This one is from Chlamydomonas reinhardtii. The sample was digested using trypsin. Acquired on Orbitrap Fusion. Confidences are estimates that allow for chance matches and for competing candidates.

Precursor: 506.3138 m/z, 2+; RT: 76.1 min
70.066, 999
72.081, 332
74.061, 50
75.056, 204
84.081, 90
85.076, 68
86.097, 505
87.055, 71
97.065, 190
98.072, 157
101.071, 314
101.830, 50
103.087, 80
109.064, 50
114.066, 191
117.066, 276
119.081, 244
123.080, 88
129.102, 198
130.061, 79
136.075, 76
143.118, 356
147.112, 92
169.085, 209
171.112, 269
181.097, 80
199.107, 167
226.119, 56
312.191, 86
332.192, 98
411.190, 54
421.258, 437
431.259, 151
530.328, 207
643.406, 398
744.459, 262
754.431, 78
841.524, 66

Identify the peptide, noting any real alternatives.
GIPTLVVANK (prob. 99%)

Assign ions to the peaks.
70.066 imm(P), 72.081 imm(V), 74.061 imm(T), 84.081 imm(K-NH3), 86.097 imm(L/I), 87.055 imm(N), 129.102 y1-H2O, 143.118 a2, 147.112 y1, 171.112 b2, 181.097 internal-PT-H2O, 199.107 internal-PT, 312.191 internal-IPT, 332.192 y3, 421.258 y8²⁺, 431.259 y4, 530.328 y5, 643.406 y6, 744.459 y7